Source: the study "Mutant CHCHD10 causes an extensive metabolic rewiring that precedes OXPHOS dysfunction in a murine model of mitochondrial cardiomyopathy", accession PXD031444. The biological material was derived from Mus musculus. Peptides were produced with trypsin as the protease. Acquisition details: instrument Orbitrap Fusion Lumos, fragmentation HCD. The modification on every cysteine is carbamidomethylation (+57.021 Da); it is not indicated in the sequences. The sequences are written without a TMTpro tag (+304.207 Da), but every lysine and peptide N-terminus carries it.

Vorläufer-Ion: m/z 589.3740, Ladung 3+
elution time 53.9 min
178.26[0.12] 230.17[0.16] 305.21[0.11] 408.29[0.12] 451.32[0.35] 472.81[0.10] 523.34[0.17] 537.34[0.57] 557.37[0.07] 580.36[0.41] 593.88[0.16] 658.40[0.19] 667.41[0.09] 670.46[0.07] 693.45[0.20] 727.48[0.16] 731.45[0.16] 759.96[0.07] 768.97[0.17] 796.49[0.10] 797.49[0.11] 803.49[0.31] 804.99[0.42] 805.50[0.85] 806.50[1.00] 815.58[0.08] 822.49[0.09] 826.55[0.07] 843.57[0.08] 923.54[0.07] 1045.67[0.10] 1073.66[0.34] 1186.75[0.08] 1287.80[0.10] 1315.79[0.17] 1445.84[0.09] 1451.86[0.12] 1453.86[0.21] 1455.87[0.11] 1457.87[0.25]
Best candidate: RLIGVTEIEK, probability 99%
PTMs: only the fixed ones
Calculated mass: 1765.0959 Da
Error: +2.4 ppm
Observed mass: 1765.100 Da
Residues the ladder does not order: R1-V5
Annotation: 305.21 is intact tag | 451.32 is y1 | 472.81 is b6(2+) | 537.34 is b7(2+) | 557.37 is b2-NH3 | 580.36 is y2 | 593.88 is b8(2+) | 658.40 is b9(2+) | 670.46 is b3-NH3 | 693.45 is y3 | 727.48 is b4-NH3 | 815.58 is a5 | 822.49 is y4 | 826.55 is b5-NH3 | 843.57 is b5 | 923.54 is y5 | 1045.67 is a7 | 1073.66 is b7 | 1186.75 is b8 | 1287.80 is a9 | 1315.79 is b9